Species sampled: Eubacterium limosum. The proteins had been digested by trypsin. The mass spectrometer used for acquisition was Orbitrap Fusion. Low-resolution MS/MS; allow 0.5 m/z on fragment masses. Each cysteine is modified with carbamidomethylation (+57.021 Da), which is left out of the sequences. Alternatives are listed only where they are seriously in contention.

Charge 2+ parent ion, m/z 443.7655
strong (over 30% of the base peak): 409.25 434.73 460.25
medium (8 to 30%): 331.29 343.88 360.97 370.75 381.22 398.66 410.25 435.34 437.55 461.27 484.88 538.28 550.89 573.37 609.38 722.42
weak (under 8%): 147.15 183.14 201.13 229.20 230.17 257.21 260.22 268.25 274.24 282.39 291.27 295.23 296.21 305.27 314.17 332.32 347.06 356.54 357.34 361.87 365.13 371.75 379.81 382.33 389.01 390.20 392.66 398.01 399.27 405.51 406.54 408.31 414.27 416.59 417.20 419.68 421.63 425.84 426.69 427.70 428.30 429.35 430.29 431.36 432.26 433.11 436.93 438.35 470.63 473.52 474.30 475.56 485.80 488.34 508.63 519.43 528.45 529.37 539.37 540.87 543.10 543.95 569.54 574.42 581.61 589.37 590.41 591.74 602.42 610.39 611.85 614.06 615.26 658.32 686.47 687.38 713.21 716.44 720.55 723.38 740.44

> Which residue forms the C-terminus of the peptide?
K, lysine.

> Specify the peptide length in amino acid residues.
The peptide has 8 residues.

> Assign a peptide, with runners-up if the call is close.
EALIEALK
Est. probability: 99%

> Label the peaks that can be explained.
m/z 434.73: precursor-H2O 2+
m/z 460.25: y4
m/z 409.25: b4-H2O
m/z 573.37: y5
m/z 331.29: y3
m/z 461.27: y4 13C
m/z 609.38: b6-H2O
m/z 410.25: b4-H2O 13C
m/z 343.88: y6 2+
m/z 538.28: b5-H2O
m/z 722.42: b7-H2O
m/z 296.21: b3-H2O
m/z 147.15: y1
m/z 260.22: y2
m/z 574.42: y5 13C
m/z 686.47: y6
m/z 610.39: b6-H2O 13C
m/z 201.13: b2
m/z 723.38: b7-H2O 13C
m/z 539.37: b5-H2O 13C
m/z 687.38: y6 13C

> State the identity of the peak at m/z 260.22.
The ion observed at m/z 260.22 is y2. It represents the last 2 residues (LK), charge 1+.

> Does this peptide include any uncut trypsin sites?
None present.

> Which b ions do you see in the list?
b2.

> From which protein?
GPP34 family phosphoprotein (PTZ04_08665, A0ABT5UN28), residues 136 to 143; it is shared, with other genes numbering 1.